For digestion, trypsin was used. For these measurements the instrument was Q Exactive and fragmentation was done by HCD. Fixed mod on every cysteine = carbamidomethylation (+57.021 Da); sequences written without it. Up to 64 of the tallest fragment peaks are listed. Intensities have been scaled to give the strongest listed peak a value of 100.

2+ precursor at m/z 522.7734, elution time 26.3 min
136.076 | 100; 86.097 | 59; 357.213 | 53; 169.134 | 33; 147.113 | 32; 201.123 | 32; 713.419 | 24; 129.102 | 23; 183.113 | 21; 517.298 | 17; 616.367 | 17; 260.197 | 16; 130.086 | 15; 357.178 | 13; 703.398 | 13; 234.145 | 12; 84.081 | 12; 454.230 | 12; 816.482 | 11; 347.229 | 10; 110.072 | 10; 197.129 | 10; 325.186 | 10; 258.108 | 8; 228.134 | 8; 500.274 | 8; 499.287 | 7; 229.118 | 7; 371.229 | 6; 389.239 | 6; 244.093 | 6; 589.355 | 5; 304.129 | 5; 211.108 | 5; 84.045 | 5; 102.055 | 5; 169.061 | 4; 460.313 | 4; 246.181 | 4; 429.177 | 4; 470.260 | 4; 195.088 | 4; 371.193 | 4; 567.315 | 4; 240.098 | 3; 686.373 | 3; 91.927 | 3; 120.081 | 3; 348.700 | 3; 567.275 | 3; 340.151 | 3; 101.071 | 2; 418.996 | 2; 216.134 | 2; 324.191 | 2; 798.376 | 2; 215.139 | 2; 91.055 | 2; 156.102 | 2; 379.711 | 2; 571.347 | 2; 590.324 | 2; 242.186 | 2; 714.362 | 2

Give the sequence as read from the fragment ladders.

The neutral mass is 1043.532 Da for the 2+ precursor at m/z 522.7734.

y series (read from the C-terminus; start 19.018, water plus a proton):
y1 147.113: +128.095 = K
y2 260.197: +113.084 = L/I
y3 389.239: +129.042 = E
y4 517.298: +128.059 = Q
y5 616.367: +99.069 = V
y6 713.419: +97.052 = P
Subtract the last y ion from the whole peptide (MH+): 331.12 = a stretch of undetermined residues

Stepping through the b ions from the N-terminus, beginning from a proton (1.007):
b ion 169.061: +168.054 = a stretch of undetermined residues
b ion 429.177: +260.116 = tentatively L/I + M(+15.99), or P + Y, order unknown

From b 169.061, y 713.419 and the neutral mass: 163.07 = Y

Combined: <gap 168.054>YPVQELK. These steps give only the mass of each gap. Any L could be I.

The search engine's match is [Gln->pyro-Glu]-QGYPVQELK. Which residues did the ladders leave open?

The gap of 168.054 is [Gln->pyro-Glu]-QG, calculated 168.053.
The whole peptide comes to 1043.529 Da, against 1043.532 measured.

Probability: 99%
Assignments: 147.11 [y1], 260.20 [y2], 389.24 [y3], 517.30 [y4], 616.37 [y5], 713.42 [y6], 357.21 [y6^2], 169.06 [b2], 429.18 [b4], 129.10 [y1-18], 130.09 [y1-17], 242.19 [y2-18], 371.23 [y3-18], 499.29 [y4-18], 500.27 [y4-17], 348.70 [y6-17^2], 84.05 [a1], 304.13 [a3], 169.13 [internal PV-28], 197.13 [internal PV], 228.13 [internal VQ], 240.10 [internal QE-18], 258.11 [internal QE], 325.19 [internal PVQ], 357.18 [internal VQE], 371.19 [internal QEL], 454.23 [internal PVQE], 470.26 [internal VQEL], 567.32 [internal PVQEL], 84.08 [imm. K-17], 86.10 [imm. L/I], 101.07 [imm. Q], 102.06 [imm. E], 136.08 [imm. Y]